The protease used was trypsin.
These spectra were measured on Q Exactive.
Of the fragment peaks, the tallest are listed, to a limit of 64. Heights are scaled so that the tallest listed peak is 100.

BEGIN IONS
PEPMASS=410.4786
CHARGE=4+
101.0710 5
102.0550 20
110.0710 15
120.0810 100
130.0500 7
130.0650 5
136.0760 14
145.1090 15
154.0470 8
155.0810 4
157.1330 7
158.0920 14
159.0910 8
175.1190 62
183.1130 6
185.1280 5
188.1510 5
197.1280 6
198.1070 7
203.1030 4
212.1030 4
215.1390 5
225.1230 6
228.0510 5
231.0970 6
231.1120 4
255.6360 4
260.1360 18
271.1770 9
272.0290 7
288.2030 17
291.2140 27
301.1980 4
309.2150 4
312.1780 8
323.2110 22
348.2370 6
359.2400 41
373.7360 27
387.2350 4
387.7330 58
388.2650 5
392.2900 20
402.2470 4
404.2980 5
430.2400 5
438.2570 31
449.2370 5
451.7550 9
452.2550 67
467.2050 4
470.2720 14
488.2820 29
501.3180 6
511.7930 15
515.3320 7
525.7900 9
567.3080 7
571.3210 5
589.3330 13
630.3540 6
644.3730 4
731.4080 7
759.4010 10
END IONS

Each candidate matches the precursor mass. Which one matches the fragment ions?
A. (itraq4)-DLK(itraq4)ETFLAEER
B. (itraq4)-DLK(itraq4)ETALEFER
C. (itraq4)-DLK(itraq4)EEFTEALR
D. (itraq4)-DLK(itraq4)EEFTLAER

The peptide is (itraq4)-DLK(itraq4)EEFTEALR (C).

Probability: 0.99
Fragment annotation:
102.0550 → imm E
120.0810 → imm F
145.1090 → intact tag
157.1330 → int AL-CO
158.0920 → y(1)-NH3
175.1190 → y(1)
185.1280 → int AL
203.1030 → int TE-CO
231.0970 → int TE
260.1360 → b(1)
271.1770 → y(2)-NH3
288.2030 → y(2)
323.2110 → b(3)(2+)
359.2400 → y(3)
387.7330 → b(4)(2+)
402.2470 → int K(itraq4)E
452.2550 → b(5)(2+)
470.2720 → y(4)-H2O
488.2820 → y(4)
515.3320 → int LK(itraq4)E
525.7900 → b(6)(2+)
567.3080 → b(7)-H2O(2+)
571.3210 → y(5)-H2O
589.3330 → y(5)
644.3730 → int LK(itraq4)EE